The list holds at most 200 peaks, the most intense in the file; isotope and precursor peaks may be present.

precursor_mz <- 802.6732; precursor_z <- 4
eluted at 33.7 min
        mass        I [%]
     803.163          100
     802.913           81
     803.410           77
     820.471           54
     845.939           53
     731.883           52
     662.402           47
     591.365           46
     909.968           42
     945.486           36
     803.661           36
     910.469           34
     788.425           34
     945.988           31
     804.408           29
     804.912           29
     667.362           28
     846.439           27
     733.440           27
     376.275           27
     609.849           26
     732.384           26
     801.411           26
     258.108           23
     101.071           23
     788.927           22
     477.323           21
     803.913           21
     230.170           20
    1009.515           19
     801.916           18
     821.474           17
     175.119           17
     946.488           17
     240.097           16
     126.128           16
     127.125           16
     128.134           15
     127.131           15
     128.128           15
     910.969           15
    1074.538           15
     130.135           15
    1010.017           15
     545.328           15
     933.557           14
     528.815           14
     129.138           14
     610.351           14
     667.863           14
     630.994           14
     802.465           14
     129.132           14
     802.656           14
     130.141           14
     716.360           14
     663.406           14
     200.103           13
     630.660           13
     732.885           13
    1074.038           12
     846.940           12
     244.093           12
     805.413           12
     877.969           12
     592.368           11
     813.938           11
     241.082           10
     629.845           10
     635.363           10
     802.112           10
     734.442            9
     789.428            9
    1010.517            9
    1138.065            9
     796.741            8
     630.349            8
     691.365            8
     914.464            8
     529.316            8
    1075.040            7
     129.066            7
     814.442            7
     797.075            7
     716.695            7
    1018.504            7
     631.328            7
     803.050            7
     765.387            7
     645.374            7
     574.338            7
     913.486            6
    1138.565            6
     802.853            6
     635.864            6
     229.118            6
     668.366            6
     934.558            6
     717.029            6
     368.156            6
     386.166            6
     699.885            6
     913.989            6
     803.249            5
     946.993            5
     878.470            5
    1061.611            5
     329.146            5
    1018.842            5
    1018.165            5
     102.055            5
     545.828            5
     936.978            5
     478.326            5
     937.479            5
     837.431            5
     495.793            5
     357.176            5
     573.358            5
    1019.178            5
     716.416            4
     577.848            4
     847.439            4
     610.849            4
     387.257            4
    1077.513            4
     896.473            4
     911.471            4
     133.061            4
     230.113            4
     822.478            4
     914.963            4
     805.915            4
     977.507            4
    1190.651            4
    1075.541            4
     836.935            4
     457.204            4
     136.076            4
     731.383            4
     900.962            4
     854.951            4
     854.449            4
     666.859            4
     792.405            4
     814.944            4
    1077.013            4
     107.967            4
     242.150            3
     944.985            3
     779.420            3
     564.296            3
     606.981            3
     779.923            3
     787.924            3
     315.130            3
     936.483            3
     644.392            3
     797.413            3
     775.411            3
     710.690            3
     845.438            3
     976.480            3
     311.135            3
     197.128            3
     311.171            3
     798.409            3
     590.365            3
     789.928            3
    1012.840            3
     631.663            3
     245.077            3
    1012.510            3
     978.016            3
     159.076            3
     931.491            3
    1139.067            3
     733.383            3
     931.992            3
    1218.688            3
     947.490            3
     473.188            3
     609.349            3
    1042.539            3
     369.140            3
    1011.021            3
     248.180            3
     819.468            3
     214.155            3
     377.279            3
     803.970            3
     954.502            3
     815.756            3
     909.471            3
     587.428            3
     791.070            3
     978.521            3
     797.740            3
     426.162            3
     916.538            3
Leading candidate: [TMT6plex]-K[TMT6plex]M[Oxidation]QQVEN[Deamidated]ELDQAQEQLSAANTK[TMT6plex] 0.99
Modified residues: a TMT 6/10/11-plex tag on the N-terminus, a TMT 6/10/11-plex tag on K1, oxidation on M2, deamidation on N7 and a TMT 6/10/11-plex tag on K22 | Monoisotopic mass: 3206.6698 Da | Explained intensity: 59% | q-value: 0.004 | Stretches of unproven order: M2-Q4
Explained peaks:
376.275 → y1
477.323 → y2
591.365 → y3
662.402 → y4
733.440 → y5
820.471 → y6
933.557 → y7
1061.611 → y8
1190.651 → y9
587.428 → b1
495.793 → b4²⁺
545.328 → b5²⁺
1218.688 → b6
609.849 → b6²⁺
667.362 → b7²⁺
731.883 → b8²⁺
788.425 → b9²⁺
845.939 → b10²⁺
909.968 → b11²⁺
945.486 → b12²⁺
1009.515 → b13²⁺
1074.038 → b14²⁺
1138.065 → b15²⁺
573.358 → y3-H2O
574.338 → y3-NH3
644.392 → y4-H2O
645.374 → y4-NH3
716.416 → y5-NH3
779.420 → b9-H2O²⁺
836.935 → b10-H2O²⁺
837.431 → b10-NH3²⁺
900.962 → b11-H2O²⁺
936.483 → b12-H2O²⁺
936.978 → b12-NH3²⁺
159.076 → int. SA
200.103 → int. QA
214.155 → int. QL-CO
229.118 → int. VE
230.113 → int. SAA
240.097 → int. QE-H2O
242.150 → int. QL
244.093 → int. DQ
245.077 → int. EN[Deamidated]
258.108 → int. QE
311.135 → int. AQE-H2O
315.130 → int. DQA
329.146 → int. AQE
357.176 → int. QVE
368.156 → int. QEQ-H2O
386.166 → int. QEQ
457.204 → int. QAQE
473.188 → int. VEN[Deamidated]E
101.071 → Q immonium
102.055 → E immonium
230.170 → cleaved tag
126.128 → tag reporter
127.125 → tag reporter
127.131 → tag reporter
128.128 → tag reporter
128.134 → tag reporter
129.132 → tag reporter
129.138 → tag reporter
130.135 → tag reporter
130.141 → tag reporter
377.279 → y1+i
478.326 → y2+i
545.828 → b5²⁺+i
592.368 → y3+i
610.351 → b6²⁺+i
610.849 → b6²⁺+2i
663.406 → y4+i
667.863 → b7²⁺+i
668.366 → b7²⁺+2i
732.384 → b8²⁺+i
732.885 → b8²⁺+2i
733.383 → b8²⁺+3i
734.442 → y5+i
779.923 → b9-H2O²⁺+i
788.927 → b9²⁺+i
789.428 → b9²⁺+2i
789.928 → b9²⁺+3i
821.474 → y6+i
822.478 → y6+2i
846.439 → b10²⁺+i
846.940 → b10²⁺+2i
847.439 → b10²⁺+3i
910.469 → b11²⁺+i
910.969 → b11²⁺+2i
911.471 → b11²⁺+3i
934.558 → y7+i
937.479 → b12-NH3²⁺+i
945.988 → b12²⁺+i
946.488 → b12²⁺+2i
946.993 → b12²⁺+3i
1010.017 → b13²⁺+i
1010.517 → b13²⁺+2i
1011.021 → b13²⁺+3i
1074.538 → b14²⁺+i
1075.040 → b14²⁺+2i
1075.541 → b14²⁺+3i
1138.565 → b15²⁺+i
1139.067 → b15²⁺+2i

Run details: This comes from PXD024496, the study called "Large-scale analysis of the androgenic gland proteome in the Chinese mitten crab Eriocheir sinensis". Sample: Eriocheir sinensis. Androgenic glands ground in liquid nitrogen, sonicated in lysis buffer, proteins digested; peptides likely fractionated and analysed by LC-MS/MS on a Q Exactive HF. Sample conditions: material: androgenic gland. Protease for the digest: trypsin. Fragmentation was carried out by HCD, with Q Exactive HF as the instrument.